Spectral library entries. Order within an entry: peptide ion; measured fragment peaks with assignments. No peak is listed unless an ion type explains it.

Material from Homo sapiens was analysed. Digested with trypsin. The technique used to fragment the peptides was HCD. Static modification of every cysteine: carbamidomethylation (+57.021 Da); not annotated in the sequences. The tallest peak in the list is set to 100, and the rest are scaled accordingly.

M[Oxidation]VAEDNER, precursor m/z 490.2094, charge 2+
175.119 16 y1
183.113 7 b2-CH4SO
219.117 90 a2
247.111 19 b2
304.161 4 y2
318.150 7 b3
418.207 20 y3
458.212 28 prec-CH4SO²⁺
481.707 7 prec-NH3²⁺
533.225 15 y4
662.273 30 y5
716.298 4 y6-NH3
733.313 100 y6
832.374 18 y7
Probability correct: 99%

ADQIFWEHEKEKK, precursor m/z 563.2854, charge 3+
101.071 33 Imm-Q
102.055 13 Imm-E
110.072 13 Imm-H
120.081 32 Imm-F
129.102 100 y1-H2O
130.086 23 y1-NH3
147.113 41 y1
159.076 19 a2
159.091 9 Imm-W
187.071 19 b2
244.093 14 internal DQ
275.208 14 y2
315.131 14 b3
334.152 9 internal FW
557.289 18 y8²⁺
621.815 6 y9-H2O²⁺
630.822 27 y9²⁺
687.368 11 y10²⁺
742.877 10 y11-NH3²⁺
798.440 9 y6
Probability correct: 99%